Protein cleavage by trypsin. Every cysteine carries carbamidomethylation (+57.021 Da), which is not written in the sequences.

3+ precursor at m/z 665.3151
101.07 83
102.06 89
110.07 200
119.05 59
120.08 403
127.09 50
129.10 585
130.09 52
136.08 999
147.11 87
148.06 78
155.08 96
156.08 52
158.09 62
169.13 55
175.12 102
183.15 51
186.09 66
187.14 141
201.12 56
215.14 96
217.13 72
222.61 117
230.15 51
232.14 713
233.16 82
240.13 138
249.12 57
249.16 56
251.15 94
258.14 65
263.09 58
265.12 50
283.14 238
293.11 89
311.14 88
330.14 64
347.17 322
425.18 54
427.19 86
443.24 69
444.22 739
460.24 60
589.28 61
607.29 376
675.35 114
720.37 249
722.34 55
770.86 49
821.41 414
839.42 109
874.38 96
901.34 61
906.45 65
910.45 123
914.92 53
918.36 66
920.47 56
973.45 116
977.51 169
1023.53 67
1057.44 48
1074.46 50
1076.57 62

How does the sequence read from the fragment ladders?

Precursor: m/z 665.3151; charge: 3+; neutral mass: 1992.923 Da.

y series, read from the C-terminus, starting from water plus a proton (19.018):
y1 175.12: +156.10 = R
y2 232.14: +57.02 = G
y3 347.17: +115.03 = a gap consistent with D
y4 444.22: +97.05 = P
y5 607.29: +163.07 = Y
y6 720.37: +113.08 = L/I
y7 821.41: +101.04 = T
y8 920.47: +99.06 = V
y9 977.51: +57.04 = G
y10 1076.57: +99.06 = V
Interval from the last y ion to the full peptide (MH+): 917.36 = a gap that this step does not resolve

b ions, from the N-terminus, starting at a proton (1.007):
b2 311.14: +310.13 = a gap that may be F + Y (this step gives no order)
b3 425.18: +114.04 = N
b(n) 918.36: +493.18 = a gap that this step does not resolve
b(n) 1074.46: +156.10 = a gap that may be R, or G + V (this step gives no order)

So far the sequence reads [310.13 Da]N[493.18 Da]VGVTLYP[115.03 Da]GR, with masses in place of the unread parts. Any L could be I.

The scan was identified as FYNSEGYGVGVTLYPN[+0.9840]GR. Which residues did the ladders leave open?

The gap of 310.13 is FY, calculated 310.132.
The gap of 493.18 is SEGYG, calculated 493.181.
The gap of 115.03 is N[+0.9840], calculated 115.027.
The whole peptide comes to 1992.922 Da, against 1992.923 measured.

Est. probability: 0.99
Interpreted peaks: [(102.06, "imm(E)"), (120.08, "imm(F)"), (136.08, "imm(Y)"), (158.09, "y1-NH3"), (175.12, "y1"), (187.14, "internal TL-CO"), (201.12, "internal VT"), (215.14, "internal TL"), (222.61, "y4^2+"), (232.14, "y2"), (240.13, "internal GVT-H2O"), (258.14, "internal GVT"), (283.14, "a2"), (311.14, "b2"), (330.14, "y3-NH3"), (347.17, "y3"), (425.18, "b3"), (427.19, "y4-NH3"), (444.22, "y4"), (607.29, "y5"), (720.37, "y6"), (821.41, "y7"), (901.34, "b8-NH3"), (914.92, "y17-H2O^2+"), (918.36, "b8"), (920.47, "y8"), (977.51, "y9"), (1057.44, "b10-NH3"), (1074.46, "b10"), (1076.57, "y10")]